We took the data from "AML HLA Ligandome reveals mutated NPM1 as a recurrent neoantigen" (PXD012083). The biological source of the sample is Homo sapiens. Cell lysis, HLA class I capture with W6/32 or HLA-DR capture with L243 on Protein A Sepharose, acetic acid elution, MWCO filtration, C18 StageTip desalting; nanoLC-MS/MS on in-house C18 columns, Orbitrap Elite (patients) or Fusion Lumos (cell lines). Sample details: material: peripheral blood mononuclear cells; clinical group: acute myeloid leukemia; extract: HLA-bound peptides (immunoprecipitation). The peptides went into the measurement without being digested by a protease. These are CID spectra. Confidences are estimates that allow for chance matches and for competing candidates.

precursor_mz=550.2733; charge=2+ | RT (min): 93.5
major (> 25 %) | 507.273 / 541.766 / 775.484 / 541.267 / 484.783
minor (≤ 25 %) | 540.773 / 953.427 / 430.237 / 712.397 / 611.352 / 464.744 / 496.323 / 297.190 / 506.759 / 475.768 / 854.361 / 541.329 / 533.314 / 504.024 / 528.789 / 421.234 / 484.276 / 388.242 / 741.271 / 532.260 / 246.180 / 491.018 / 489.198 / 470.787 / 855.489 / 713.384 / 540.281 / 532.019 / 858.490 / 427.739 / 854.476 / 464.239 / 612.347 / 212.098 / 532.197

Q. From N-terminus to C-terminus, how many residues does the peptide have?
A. Residues: 9.

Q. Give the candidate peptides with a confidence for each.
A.
  (-17.03)-QEFTDHLVK	99%

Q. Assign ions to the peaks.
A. y2 (246.180); y7-H2O++ (421.234); y7++ (430.237); b4 (489.198); y4 (496.323); precursor-H2O++ (541.267); precursor-NH3++ (541.766); y5 (611.352); y6 (712.397); b6 (741.271); b7 (854.361); b8 (953.427)